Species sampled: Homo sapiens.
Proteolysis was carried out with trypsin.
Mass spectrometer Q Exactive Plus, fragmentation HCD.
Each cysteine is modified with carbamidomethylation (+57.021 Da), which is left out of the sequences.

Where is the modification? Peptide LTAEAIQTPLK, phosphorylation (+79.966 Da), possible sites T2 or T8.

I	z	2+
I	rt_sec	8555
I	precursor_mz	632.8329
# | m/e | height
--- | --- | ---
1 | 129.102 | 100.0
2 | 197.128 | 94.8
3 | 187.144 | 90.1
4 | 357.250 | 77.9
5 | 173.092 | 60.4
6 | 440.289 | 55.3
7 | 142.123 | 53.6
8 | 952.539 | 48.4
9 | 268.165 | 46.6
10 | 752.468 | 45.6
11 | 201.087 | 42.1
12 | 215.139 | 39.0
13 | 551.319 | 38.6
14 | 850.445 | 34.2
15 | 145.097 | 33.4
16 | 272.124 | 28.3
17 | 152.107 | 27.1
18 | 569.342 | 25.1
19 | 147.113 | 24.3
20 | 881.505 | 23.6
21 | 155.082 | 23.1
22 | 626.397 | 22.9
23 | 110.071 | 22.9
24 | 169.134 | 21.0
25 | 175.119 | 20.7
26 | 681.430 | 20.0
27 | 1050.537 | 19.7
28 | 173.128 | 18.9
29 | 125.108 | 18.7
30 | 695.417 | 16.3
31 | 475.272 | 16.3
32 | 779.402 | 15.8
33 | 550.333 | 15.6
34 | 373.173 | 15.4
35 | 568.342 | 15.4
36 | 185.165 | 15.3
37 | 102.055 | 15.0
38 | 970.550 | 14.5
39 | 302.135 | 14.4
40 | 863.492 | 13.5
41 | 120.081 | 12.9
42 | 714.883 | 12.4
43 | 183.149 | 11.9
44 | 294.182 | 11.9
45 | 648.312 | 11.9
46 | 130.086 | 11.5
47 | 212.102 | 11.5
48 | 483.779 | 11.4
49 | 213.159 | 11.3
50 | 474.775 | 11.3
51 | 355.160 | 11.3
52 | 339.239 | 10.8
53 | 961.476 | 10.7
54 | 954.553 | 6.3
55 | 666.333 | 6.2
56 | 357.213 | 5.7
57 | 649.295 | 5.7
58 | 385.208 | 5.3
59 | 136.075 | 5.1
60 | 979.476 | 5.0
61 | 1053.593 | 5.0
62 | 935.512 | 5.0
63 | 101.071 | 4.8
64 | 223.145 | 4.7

Fits T8, not T2: b2 at 215.139, y7 at 850.445 and y9 at 1050.537. The modified site is T8, giving LTAEAIQT(ph)PLK.

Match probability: 99%
Ion assignments:
m/z 101.071: Q immonium
m/z 102.055: E immonium
m/z 129.102: y1-H2O
m/z 130.086: y1-NH3
m/z 145.097: internal TA-CO
m/z 147.113: y1
m/z 155.082: internal TA-H2O
m/z 173.092: internal TA
m/z 187.144: a2
m/z 197.128: b2-H2O
m/z 201.087: internal AE
m/z 215.139: b2
m/z 268.165: b3-H2O
m/z 272.124: internal AEA
m/z 302.135: internal TAE
m/z 339.239: y3-H2O
m/z 357.250: y3
m/z 373.173: internal TAEA
m/z 385.208: internal AEAI
m/z 440.289: y4-H3PO4
m/z 568.342: y5-H3PO4
m/z 648.312: y5-H2O
m/z 649.295: y5-NH3
m/z 666.333: y5
m/z 681.430: y6-H3PO4
m/z 752.468: y7-H3PO4
m/z 779.402: y6
m/z 850.445: y7
m/z 881.505: y8-H3PO4
m/z 952.539: y9-H3PO4
m/z 961.476: y8-H2O
m/z 979.476: y8
m/z 1050.537: y9
m/z 1053.593: y10-H3PO4